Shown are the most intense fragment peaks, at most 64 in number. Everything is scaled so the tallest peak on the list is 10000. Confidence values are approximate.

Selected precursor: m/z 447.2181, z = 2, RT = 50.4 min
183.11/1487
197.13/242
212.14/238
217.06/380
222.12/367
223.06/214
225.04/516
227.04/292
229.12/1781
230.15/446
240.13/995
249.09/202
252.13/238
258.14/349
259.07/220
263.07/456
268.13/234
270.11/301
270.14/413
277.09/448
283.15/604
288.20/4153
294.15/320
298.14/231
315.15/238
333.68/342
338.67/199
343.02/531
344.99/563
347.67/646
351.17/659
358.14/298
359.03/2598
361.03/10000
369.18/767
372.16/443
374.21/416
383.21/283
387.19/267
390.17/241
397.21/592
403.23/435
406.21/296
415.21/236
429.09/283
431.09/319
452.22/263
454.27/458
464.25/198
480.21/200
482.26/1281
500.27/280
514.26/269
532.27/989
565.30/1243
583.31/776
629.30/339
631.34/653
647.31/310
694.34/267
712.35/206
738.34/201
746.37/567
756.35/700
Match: EKEIM(ox)EV [strong, 95%]
Calculated monoisotopic mass: 892.4212 Da | Backbone bonds with an ion: 4 of 6 | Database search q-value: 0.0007 | Protein's organism: Chlorobaculum tepidum | Stretches of unproven order: E1-K2, E6-V7
Assigned peaks:
229.12: y(2)-H2O
230.15: a(2)
240.13: b(2)-H2O
258.14: b(2)
315.15: b(5)-H2O^2
369.18: b(3)-H2O
387.19: b(3)
482.26: b(4)-H2O
500.27: b(4)
583.31: b(5)-CH4SO
629.30: b(5)-H2O
647.31: b(5)
712.35: b(6)-CH4SO
746.37: y(6)-H2O

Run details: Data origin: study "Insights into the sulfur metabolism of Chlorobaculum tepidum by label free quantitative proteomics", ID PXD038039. The sample comes from Chlorobaculum tepidum TLS. Sample conditions: material: whole cell lysate; time: 40 hours post incubation. The proteins underwent trypsin digestion. Fragmentation | HCD.